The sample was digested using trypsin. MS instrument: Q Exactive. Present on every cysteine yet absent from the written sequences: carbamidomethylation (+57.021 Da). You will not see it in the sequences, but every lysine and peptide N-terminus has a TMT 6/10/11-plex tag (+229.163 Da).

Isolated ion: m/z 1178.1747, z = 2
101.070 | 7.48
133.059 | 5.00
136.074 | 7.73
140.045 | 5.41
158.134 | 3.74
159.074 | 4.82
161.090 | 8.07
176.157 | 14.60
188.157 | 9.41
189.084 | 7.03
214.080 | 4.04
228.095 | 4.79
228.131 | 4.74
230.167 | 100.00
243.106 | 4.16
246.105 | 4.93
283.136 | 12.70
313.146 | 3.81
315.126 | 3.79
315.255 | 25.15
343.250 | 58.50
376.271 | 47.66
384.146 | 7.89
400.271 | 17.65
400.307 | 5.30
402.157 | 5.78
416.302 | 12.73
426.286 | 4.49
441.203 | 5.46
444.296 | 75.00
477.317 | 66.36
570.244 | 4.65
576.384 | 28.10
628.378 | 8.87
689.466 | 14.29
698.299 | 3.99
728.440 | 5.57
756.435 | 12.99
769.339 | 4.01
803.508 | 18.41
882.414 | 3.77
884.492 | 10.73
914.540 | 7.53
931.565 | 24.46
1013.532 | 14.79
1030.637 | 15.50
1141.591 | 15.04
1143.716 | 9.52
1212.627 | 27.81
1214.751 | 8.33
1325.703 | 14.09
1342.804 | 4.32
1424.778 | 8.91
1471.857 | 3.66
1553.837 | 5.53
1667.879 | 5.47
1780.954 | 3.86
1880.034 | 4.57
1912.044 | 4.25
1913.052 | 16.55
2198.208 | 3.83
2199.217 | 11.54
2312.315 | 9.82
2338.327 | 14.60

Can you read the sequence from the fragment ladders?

Since the precursor at m/z 1178.1747 has charge 2+, its neutral mass is 2354.335 Da.

y ions in order from the C-terminus, measured from water plus a proton (19.018):
y1 376.271: +357.253 = K(+229.16)
y2 477.317: +101.046 = T
y3 576.384: +99.067 = V
y4 689.466: +113.082 = L/I
y5 803.508: +114.042 = N
y6 931.565: +128.057 = Q
y7 1030.637: +99.072 = V
y8 1143.716: +113.079 = L/I
y9 1214.751: +71.035 = A
y10 1342.804: +128.053 = Q
y11 1471.857: +129.053 = E
y(n) 1912.044: +440.187 = a gap, left open
MH+ minus the last y ion: 443.30 = tentatively L/I + T, after taking off the terminal +229.16, order unknown

Reading from the N-terminal end, the b series starts at a proton (1.007):
b1 343.250: +342.243 = L/I with the terminal +229.16
b2 444.296: +101.046 = T
b4 628.378: +184.082 = tentatively P + S, order unknown
b5 756.435: +128.057 = Q
b6 884.492: +128.057 = Q
b7 1013.532: +129.040 = E
b8 1141.591: +128.059 = Q
b9 1212.627: +71.036 = A
b10 1325.703: +113.076 = L/I
b11 1424.778: +99.075 = V

The steps fix LT(184.082 Da)QQEQALVQNLVTK, where a mass stands for residues that they leave open. Any L could be I.

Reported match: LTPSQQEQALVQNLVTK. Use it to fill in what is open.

184.082 Da is PS, whose residues add up to 184.085.
The peptide's calculated mass is 2354.358 Da.

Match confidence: 99%
Interpreted peaks: 101.070 is Imm-Q | 228.131 is int(VQ) | 230.167 is intact tag | 243.106 is int(QN) | 313.146 is int(PSQ) | 315.255 is a1 | 343.250 is b1 | 376.271 is y1 | 416.302 is a2 | 426.286 is b2-H2O | 441.203 is int(PSQQ) | 444.296 is b2 | 477.317 is y2 | 570.244 is int(PSQQE) | 576.384 is y3 | 628.378 is b4 | 689.466 is y4 | 698.299 is int(PSQQEQ) | 728.440 is a5 | 756.435 is b5 | 803.508 is y5 | 884.492 is b6 | 914.540 is y6-NH3 | 931.565 is y6 | 1013.532 is b7 | 1030.637 is y7 | 1141.591 is b8 | 1143.716 is y8 | 1212.627 is b9 | 1214.751 is y9 | 1325.703 is b10 | 1342.804 is y10 | 1424.778 is b11 | 1471.857 is y11 | 1912.044 is y15